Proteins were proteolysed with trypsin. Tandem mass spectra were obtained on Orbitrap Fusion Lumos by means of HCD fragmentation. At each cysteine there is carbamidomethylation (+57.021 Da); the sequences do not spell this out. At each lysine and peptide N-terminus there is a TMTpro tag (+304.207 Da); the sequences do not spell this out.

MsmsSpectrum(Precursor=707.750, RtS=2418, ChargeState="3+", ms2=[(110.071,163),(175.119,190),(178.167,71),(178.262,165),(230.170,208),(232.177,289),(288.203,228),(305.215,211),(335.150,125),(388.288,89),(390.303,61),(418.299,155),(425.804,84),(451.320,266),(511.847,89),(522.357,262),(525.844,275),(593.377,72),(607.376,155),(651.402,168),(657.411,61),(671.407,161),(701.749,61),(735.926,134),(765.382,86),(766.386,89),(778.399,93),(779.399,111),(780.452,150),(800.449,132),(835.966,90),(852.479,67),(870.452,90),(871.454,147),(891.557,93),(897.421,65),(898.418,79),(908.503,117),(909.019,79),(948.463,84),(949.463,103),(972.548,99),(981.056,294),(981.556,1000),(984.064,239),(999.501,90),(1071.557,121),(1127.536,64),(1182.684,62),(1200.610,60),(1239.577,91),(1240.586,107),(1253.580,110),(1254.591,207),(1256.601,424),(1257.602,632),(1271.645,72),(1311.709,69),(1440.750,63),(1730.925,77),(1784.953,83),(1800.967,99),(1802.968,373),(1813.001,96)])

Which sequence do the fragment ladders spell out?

Precursor record: m/z 707.750 | charge 3+ | neutral mass 2120.228 Da.

y series, reading in from the C-terminus, initial value water plus a proton (19.018):
y1 451.320: +432.302 = K(+304.21)
y2 522.357: +71.037 = A
y3 651.402: +129.045 = E
y5 908.503: +257.101 = a gap consistent with A + W, or C(+57.02) + P, or E + Q
y6 1071.557: +163.054 = Y
y7 1200.610: +129.053 = E
y8 1271.645: +71.035 = A
Delta mass, final y ion to intact peptide (MH+): 849.59 = a gap consistent with K(+304.21) + L/I, after taking off the terminal +304.21

Partial sequence: [gap 849.59]AEY[gap 257.101]EAK.

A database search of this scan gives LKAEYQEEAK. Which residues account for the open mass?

- [TMTpro]-LK[TMTpro]: calculated 849.593, observed 849.59
- QE: calculated 257.101, observed 257.101
Calculated mass 2120.230 Da; observed 2120.228 Da.

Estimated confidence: near certain, 99%
Ions assigned: tag ion = 305.215 | a1 = 390.303 | b1 = 418.299 | b2 2+ = 425.804 | y1 = 451.320 | y2 = 522.357 | b4 2+ = 525.844 | b5 2+ = 607.376 | y3 = 651.402 | b6 2+ = 671.407 | p-H2O 3+ = 701.749 | b7 2+ = 735.926 | b8 2+ = 800.449 | b9 2+ = 835.966 | y9 2+ = 852.479 | y5 = 908.503 | y6 = 1071.557 | y7 = 1200.610 | y8 = 1271.645